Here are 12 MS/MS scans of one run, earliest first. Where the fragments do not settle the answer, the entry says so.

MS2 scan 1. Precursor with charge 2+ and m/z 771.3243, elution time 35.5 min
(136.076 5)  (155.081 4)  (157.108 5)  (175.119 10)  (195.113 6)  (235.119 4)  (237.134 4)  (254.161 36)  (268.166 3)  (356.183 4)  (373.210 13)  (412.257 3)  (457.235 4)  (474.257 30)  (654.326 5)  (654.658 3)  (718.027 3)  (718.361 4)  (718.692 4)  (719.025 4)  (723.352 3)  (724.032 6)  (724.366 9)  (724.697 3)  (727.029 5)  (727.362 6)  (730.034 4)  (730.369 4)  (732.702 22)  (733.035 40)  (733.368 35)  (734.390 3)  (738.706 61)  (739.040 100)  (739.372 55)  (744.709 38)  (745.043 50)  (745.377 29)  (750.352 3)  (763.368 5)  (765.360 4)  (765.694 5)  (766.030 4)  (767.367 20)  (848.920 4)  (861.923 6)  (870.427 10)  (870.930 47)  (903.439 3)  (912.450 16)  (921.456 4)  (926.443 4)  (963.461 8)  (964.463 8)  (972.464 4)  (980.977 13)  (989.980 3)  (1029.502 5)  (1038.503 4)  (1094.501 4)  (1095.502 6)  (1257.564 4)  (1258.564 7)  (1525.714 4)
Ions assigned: 373.210 y3, 474.257 y4, 254.161 b2, 734.390 b7, 356.183 y3-NH3, 457.235 y4-NH3, 237.134 b2-NH3
Top candidate: RPSQPPAS[Phospho]S[Phospho]TPEK
P(correct): 85%
Lower-ranked matches: another sequence or form [15%]
Theoretical neutral mass: 1540.6324 Da
Explained intensity: 11%
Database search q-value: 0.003
Protein's organism: Mus musculus

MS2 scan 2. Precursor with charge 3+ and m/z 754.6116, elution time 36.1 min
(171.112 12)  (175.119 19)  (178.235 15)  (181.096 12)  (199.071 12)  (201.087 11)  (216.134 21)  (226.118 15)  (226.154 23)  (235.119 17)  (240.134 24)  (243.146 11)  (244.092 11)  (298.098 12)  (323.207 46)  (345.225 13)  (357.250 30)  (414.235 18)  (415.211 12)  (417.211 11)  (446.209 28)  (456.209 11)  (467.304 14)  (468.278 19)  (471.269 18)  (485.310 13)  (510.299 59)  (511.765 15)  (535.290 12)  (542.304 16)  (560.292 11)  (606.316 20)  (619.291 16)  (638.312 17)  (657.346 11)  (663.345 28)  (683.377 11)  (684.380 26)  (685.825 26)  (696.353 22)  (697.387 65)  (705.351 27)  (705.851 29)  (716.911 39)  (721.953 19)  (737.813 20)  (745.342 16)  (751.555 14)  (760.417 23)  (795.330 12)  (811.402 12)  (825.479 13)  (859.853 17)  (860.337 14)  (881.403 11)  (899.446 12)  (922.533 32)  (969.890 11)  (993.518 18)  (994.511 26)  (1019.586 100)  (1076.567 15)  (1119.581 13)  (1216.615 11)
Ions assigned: 175.119 y1, 345.225 y3, 446.209 y7^2, 737.813 y12^2, 795.330 y13^2, 859.853 y14^2, 969.890 y16^2, 721.953 prec-H3PO4^3
Top candidate: [Acetyl]-S[Phospho]NGYEDHMAEDC[Carbamidomethyl]RDDIGR
P(correct): 45%
Lower-ranked matches: [Acetyl]-SNGY[Phospho]EDHMAEDC[Carbamidomethyl]RDDIGR [40%]
Too few site-determining ions to place the modification firmly.
Protein's organism: Mus musculus

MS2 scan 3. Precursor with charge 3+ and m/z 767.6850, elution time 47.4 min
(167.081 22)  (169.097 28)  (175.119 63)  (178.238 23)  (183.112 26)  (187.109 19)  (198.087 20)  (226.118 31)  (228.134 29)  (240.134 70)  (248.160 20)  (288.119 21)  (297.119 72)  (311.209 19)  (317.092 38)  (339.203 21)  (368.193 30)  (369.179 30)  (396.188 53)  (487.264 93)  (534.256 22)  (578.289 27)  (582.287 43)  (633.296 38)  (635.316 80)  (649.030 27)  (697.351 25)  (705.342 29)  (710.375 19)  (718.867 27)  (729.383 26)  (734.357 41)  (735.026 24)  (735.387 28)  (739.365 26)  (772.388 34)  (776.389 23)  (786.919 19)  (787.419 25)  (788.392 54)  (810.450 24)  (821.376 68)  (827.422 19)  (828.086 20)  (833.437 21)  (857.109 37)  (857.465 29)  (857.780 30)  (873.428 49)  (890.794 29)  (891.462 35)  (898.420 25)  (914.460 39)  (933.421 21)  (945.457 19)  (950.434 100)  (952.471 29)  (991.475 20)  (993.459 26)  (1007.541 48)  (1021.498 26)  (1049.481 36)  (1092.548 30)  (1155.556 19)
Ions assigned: 175.119 y1, 633.296 y6, 734.357 y7, 821.376 y8, 950.434 y9, 1049.481 y10, 183.112 b2-NH3, 368.193 b4-H2O, 369.179 b4-NH3, 933.421 b19-H2O^2, 735.026 prec-H3PO4^3, 228.134 internal GAV
Top candidate: KAEGAT[Phospho]LSNATGAVESTSQAGDR
P(correct): 40%
Lower-ranked matches: KAEGATLS[Phospho]NATGAVESTSQAGDR [35%]; KAEGATLSNAT[Phospho]GAVESTSQAGDR [10%]
Too few site-determining ions to place the modification firmly.
Protein's organism: Mus musculus

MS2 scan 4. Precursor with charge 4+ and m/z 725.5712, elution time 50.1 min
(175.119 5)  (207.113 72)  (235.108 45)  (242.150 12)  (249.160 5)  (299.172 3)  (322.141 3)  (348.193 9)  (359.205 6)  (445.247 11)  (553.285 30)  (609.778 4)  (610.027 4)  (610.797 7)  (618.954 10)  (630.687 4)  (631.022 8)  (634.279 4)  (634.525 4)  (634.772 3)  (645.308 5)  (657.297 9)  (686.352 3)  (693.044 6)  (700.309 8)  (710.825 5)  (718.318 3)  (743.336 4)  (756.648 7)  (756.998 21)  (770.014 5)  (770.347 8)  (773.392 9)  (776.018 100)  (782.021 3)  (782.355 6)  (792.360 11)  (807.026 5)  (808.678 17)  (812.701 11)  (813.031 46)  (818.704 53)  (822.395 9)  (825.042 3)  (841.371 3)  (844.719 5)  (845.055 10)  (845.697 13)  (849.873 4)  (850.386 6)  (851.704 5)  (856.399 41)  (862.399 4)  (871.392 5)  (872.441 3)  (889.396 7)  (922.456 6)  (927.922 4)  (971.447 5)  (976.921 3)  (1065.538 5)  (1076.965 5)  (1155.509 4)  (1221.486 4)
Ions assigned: 175.119 y1, 359.205 y3, 445.247 y8^2, 553.285 y10^2, 610.797 y11^2, 976.921 y16^2, 756.648 y19^3, 808.678 y21^3, 235.108 b2, 348.193 b3, 773.392 y7-NH3, 645.308 y12-H3PO4^2, 710.825 y13-H3PO4^2, 792.360 y14-H3PO4^2, 849.873 y15-H3PO4^2, 927.922 y16-H3PO4^2, 686.352 b7-NH3, 207.113 a2, 299.172 internal LQG
Top candidate: AYLQGVAEDRDYMS[Phospho]DSEVSSTRPSR
P(correct): 99%
Theoretical neutral mass: 2898.2491 Da
Explained intensity: 35%
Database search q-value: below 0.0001
Protein's organism: Mus musculus

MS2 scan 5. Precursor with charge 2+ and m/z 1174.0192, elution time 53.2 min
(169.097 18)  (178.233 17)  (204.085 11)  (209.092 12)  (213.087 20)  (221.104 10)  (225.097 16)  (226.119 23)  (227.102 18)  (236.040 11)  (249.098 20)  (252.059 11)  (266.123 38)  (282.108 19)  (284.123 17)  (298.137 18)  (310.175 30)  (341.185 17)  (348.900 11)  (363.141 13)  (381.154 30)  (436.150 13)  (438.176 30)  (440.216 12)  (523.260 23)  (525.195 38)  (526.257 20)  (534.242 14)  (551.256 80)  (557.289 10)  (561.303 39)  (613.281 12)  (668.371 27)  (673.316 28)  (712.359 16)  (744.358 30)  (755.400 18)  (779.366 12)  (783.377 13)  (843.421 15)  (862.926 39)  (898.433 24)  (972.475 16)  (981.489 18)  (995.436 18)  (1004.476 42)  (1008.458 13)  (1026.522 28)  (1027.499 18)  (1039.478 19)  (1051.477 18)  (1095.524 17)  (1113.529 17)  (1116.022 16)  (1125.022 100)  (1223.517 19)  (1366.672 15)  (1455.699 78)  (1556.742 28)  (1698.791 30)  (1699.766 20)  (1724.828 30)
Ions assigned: 668.371 y6, 755.400 y7, 1026.522 y10, 266.123 b2, 381.154 b3, 438.176 b4, 551.256 b5, 1039.478 b9, 1095.524 y11-H3PO4, 1698.791 y16-H3PO4, 249.098 b2-NH3, 363.141 b3-H2O, 1223.517 b11-H3PO4, 1008.458 b19-H3PO4^2, 523.260 a5, 1125.022 prec-H3PO4^2
Top candidate: HQDGLPYIDDS[Phospho]PSSSPHLSSK
P(correct): 95%
Theoretical neutral mass: 2346.0165 Da
Explained intensity: 35%
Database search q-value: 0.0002
Protein's organism: Mus musculus

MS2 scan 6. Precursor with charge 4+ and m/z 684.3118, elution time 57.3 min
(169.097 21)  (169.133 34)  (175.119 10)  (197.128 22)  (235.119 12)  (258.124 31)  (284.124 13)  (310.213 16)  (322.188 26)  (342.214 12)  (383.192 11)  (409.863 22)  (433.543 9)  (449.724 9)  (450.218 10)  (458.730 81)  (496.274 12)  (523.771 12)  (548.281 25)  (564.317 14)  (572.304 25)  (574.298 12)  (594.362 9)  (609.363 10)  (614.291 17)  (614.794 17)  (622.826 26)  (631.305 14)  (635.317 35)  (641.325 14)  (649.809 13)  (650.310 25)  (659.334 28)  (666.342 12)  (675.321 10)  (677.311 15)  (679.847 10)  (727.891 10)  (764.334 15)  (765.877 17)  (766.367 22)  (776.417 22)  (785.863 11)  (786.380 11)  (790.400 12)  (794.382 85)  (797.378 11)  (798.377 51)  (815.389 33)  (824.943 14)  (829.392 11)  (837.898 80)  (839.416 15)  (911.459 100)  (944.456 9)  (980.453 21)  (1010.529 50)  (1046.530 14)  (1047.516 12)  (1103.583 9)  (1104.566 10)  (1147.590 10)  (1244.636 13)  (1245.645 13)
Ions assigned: 175.119 y1, 322.188 y2, 548.281 y4, 635.317 y5, 798.377 y6, 911.459 y7, 1010.529 y8, 1147.590 y9, 574.298 y9^2, 1244.636 y10, 622.826 y10^2, 679.847 y11^2, 765.877 y13^2, 794.382 y14^2, 837.898 y15^2, 342.214 b3, 572.304 b5, 659.334 b6, 785.863 y14-NH3^2, 829.392 y15-NH3^2, 641.325 b6-H2O, 815.389 b8-H3PO4, 235.119 internal PH, 1245.645 y10+i
Top candidate: KNVTESS[Phospho]SFSGGDNPHVLYSPEFR
P(correct): 50%
Lower-ranked matches: KNVTESSS[Phospho]FSGGDNPHVLYSPEFR [35%]; KNVTES[Phospho]SSFSGGDNPHVLYSPEFR [10%]
Too few site-determining ions to place the modification firmly.
Protein's organism: Mus musculus

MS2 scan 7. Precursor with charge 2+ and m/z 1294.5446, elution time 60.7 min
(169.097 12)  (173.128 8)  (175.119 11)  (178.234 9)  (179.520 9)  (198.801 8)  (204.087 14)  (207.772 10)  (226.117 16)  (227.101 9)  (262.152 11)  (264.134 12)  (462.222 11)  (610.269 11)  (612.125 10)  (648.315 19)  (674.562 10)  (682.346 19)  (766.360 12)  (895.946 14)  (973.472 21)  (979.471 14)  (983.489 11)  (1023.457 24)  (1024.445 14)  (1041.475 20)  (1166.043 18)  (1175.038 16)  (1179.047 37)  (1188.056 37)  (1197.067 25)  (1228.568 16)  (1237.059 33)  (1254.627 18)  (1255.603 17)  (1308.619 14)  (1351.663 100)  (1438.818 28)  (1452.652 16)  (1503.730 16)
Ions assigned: 175.119 y1, 262.152 y2, 462.222 y4, 648.315 y5, 973.472 y8, 1254.627 y11, 1351.663 y12
Top candidate: EC[Carbamidomethyl]SLS[Phospho]PKSTS[Phospho]PPPSPEVWAESR
P(correct): 30%
Lower-ranked matches: EC[Carbamidomethyl]S[Phospho]LSPKSTS[Phospho]PPPSPEVWAESR [25%]; EC[Carbamidomethyl]SLSPKS[Phospho]TS[Phospho]PPPSPEVWAESR [10%]; EC[Carbamidomethyl]SLS[Phospho]PKS[Phospho]TSPPPSPEVWAESR [5%]; another sequence or form [30%]
Too few site-determining ions to place the modification firmly.

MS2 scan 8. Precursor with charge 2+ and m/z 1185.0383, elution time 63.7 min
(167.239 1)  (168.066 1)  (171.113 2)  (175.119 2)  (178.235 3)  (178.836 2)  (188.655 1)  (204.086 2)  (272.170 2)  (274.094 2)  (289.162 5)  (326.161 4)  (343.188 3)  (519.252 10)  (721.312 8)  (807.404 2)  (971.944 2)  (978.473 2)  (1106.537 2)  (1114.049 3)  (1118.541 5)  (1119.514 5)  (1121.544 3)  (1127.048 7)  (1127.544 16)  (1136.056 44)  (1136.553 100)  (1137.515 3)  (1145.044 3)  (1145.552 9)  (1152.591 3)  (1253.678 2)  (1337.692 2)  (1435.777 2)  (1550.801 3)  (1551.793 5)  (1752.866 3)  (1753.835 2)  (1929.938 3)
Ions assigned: 175.119 y1, 289.162 y2, 519.252 y4, 721.312 y6, 343.188 b2, 326.161 b2-NH3, 1435.777 b13-H3PO4, 1550.801 b14-H3PO4, 1752.866 b16-H3PO4, 1136.056 prec-H3PO4^2, 1136.553 prec-H3PO4^2+i, 1551.793 b14-H3PO4+i
Top candidate: WRPS[Phospho]IGVQVETISDSDTENR
P(correct): 40%
Lower-ranked matches: WRPSIGVQVETIS[Phospho]DSDTENR [40%]; WRPSIGVQVET[Phospho]ISDSDTENR [5%]
Too few site-determining ions to place the modification firmly.
Protein's organism: Mus musculus

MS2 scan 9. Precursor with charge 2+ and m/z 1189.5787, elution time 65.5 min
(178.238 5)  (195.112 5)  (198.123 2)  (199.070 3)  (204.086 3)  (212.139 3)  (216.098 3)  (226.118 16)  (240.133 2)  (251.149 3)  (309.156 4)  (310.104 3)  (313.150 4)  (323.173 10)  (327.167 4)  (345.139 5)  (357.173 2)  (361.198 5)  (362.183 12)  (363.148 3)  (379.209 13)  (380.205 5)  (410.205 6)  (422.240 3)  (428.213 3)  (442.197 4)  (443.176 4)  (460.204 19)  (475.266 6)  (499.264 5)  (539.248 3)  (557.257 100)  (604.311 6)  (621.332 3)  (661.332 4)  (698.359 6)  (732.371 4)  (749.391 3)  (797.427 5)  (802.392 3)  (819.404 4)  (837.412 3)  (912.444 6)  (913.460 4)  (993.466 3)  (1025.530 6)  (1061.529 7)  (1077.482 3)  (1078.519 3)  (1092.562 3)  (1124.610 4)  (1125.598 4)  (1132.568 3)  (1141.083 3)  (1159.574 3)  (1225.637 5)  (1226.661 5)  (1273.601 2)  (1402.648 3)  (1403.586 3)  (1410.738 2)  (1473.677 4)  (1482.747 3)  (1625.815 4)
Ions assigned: 499.264 y5, 698.359 y7, 797.427 y8, 912.444 y9, 1025.530 y10, 1124.610 y11, 1225.637 y12, 1410.738 y14, 1625.815 y17, 380.205 y4-H2O, 732.371 y15-H2O^2, 240.133 b3-H3PO4, 327.167 b4-H3PO4
Top candidate: S[Phospho]LGSLSQGSANATVLDVAQTGGHK
P(correct): 75%
Lower-ranked matches: SLGS[Phospho]LSQGSANATVLDVAQTGGHK [10%]; SLGSLS[Phospho]QGSANATVLDVAQTGGHK [5%]
Too few site-determining ions to place the modification firmly.
Protein's organism: Mus musculus

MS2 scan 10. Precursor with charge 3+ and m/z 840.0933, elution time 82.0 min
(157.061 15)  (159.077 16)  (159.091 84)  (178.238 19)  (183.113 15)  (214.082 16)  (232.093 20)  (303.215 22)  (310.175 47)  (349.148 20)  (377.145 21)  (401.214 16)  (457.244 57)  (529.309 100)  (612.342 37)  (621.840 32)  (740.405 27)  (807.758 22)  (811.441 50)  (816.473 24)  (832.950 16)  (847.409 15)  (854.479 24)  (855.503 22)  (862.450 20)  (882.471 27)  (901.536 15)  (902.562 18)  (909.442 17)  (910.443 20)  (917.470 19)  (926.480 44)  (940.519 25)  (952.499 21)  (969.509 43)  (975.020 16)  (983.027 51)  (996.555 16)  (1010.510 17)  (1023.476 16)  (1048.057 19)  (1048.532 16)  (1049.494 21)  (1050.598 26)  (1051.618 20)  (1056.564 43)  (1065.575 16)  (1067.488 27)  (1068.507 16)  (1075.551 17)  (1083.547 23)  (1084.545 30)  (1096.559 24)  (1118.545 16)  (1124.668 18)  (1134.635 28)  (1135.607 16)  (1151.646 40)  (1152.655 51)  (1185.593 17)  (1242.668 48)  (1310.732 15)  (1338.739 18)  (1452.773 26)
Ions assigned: 303.215 y2, 529.309 y4, 1067.488 y9, 310.175 b3, 457.244 b4, 854.479 b7, 1050.598 b9, 1151.646 b10, 612.342 y5-H3PO4, 740.405 y6-H3PO4, 811.441 y7-H3PO4, 882.471 y8-H3PO4, 969.509 y9-H3PO4, 1049.494 y9-H2O, 1083.547 y10-H3PO4, 1134.635 b10-NH3, 183.113 a2, 159.077 internal SA, 159.091 W immonium, 1084.545 y10-H3PO4+i, 1152.655 b10+i
Top candidate: [Gln->pyro-Glu]-QVVFLQRPVTWNSAAQT[Phospho]PERK
P(correct): 99%
Theoretical neutral mass: 2517.2530 Da
Explained intensity: 46%
Protein's organism: Mus musculus

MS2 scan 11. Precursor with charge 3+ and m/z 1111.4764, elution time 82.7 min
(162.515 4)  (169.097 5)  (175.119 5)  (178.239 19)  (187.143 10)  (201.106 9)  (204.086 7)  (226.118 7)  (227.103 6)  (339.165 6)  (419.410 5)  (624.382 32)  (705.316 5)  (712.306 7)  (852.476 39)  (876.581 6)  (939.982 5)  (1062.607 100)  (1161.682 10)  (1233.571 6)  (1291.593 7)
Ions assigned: 175.119 y1, 624.382 y6, 852.476 y8, 1062.607 y10, 1161.682 y11
Top candidate: QRGS[Phospho]WDS[Phospho]QQDGSGYESDGAVPLPMPGPVVR
P(correct): 10%
Lower-ranked matches: QRGS[Phospho]WDSQQDGSGYES[Phospho]DGAVPLPMPGPVVR [10%]; QRGS[Phospho]WDSQQDGS[Phospho]GYESDGAVPLPMPGPVVR [10%]; QRGSWDS[Phospho]QQDGSGYES[Phospho]DGAVPLPMPGPVVR [5%]; another sequence or form [65%]
Too few site-determining ions to place the modification firmly.

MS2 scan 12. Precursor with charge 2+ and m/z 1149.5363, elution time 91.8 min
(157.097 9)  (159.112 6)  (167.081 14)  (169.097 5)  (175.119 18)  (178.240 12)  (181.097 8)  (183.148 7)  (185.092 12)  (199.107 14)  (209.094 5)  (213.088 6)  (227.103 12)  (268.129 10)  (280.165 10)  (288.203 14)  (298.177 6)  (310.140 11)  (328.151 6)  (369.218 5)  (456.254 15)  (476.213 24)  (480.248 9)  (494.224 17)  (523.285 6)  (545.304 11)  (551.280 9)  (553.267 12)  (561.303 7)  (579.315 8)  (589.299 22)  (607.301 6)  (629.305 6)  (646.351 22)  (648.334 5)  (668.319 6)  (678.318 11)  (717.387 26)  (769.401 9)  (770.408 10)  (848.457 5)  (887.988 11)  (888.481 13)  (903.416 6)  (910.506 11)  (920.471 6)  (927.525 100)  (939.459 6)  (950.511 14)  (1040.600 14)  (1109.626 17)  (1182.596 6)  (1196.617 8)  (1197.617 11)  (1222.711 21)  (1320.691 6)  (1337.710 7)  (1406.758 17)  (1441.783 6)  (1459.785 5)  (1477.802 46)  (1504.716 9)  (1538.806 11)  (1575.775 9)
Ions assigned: 175.119 y1, 288.203 y2, 545.304 y4, 646.351 y5, 717.387 y6, 927.525 y8, 1040.600 y9, 1320.691 y11, 227.103 b2, 328.151 b3, 910.506 y8-NH3, 1109.626 y10-H3PO4, 1222.711 y11-H3PO4, 1575.775 y14-H3PO4, 209.094 b2-H2O, 310.140 b3-H2O, 494.224 b5-H2O, 199.107 a2, 157.097 internal PS-CO, 167.081 internal PS-H2O, 185.092 internal PS, 280.165 internal PSI-H2O, 298.177 internal PSI
Top candidate: EPTPSIAS[Phospho]DIS[Phospho]LPIATQELR
P(correct): 95%
Lower-ranked matches: EPTPS[Phospho]IASDIS[Phospho]LPIATQELR [5%]
Too few site-determining ions to place the modification firmly.
Theoretical neutral mass: 2297.0593 Da
Explained intensity: 48%
Protein's organism: Mus musculus

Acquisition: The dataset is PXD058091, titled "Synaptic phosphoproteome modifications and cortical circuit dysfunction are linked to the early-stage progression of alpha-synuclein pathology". Species: Mus musculus. Sample details: strain: C57; material: sensorimotor cortex homogenate; treatment: alpha-synuclein preformed fibrils; time: 3 months post-injection; extract: phosphopeptide enrichment (PolyMAC). Digestion: trypsin. Mass spectrometer: Orbitrap Fusion Lumos. Fragmentation method: HCD.